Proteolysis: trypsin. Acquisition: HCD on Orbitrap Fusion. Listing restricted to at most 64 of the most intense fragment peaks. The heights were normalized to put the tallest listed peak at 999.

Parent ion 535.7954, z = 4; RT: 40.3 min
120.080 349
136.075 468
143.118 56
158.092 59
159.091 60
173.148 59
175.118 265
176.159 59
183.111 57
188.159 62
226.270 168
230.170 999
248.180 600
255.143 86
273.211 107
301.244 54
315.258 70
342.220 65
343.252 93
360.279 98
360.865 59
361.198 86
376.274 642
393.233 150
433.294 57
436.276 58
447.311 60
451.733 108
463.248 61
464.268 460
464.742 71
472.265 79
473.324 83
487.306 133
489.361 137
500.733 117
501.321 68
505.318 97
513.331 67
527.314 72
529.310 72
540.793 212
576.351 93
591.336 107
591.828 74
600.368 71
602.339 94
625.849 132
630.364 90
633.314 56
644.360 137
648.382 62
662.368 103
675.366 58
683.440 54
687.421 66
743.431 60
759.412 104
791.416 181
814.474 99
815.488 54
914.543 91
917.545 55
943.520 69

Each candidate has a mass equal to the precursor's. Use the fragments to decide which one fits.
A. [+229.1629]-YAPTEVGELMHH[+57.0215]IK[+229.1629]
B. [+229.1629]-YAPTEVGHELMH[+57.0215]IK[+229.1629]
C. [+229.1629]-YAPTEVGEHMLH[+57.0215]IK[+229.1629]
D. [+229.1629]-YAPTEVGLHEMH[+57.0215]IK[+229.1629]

D fits best.

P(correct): 0.90
Ions assigned:
* 376.274 = y1
* 489.361 = y2
* 683.440 = y3
* 342.220 = y3^2
* 814.474 = y4
* 943.520 = y5
* 472.265 = y5^2
* 540.793 = y6^2
* 360.865 = y6^3
* 625.849 = y8^2
* 393.233 = b1
* 464.268 = b2
* 662.368 = b4
* 791.416 = b5
* 644.360 = b4-H2O
* 436.276 = a2
* 136.075 = imm Y
* 230.170 = whole tag